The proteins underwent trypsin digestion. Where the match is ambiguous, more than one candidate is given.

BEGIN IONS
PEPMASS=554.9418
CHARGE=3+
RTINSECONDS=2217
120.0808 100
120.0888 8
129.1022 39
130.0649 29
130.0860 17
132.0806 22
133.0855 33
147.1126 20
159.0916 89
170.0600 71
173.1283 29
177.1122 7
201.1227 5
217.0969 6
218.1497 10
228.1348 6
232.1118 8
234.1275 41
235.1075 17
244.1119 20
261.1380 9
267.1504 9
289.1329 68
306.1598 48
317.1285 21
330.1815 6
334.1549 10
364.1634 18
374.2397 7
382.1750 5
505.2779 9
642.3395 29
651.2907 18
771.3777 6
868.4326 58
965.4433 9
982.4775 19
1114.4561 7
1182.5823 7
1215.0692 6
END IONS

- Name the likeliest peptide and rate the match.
  #1 WFFSINPEHMGVAK: 99%

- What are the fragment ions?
  120.0808: immonium F, 159.0916: immonium W, 868.4326: y8, 306.1598: a2, 129.1022: y1-H2O, 642.3395: y6, 147.1126: y1, 982.4775: y9, 651.2907: internal-PEHMGV, 364.1634: internal-PEH, 235.1075: internal-FS, 130.0860: y1-NH3, 218.1497: y2, 334.1549: b2, 505.2779: y5, 965.4433: y9-NH3, 374.2397: y4, 1182.5823: y11, 771.3777: y7, 228.1348: internal-IN, 217.0969: internal-FS-H2O, 201.1227: y2-NH3, 382.1750: internal-FFS

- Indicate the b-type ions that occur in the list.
  b2.

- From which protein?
  Oxidoreductase (AM496_06840, A0ABD4B4F4, Helicobacter pylori), residues 227 to 240; number of other genes with the same peptide: 34.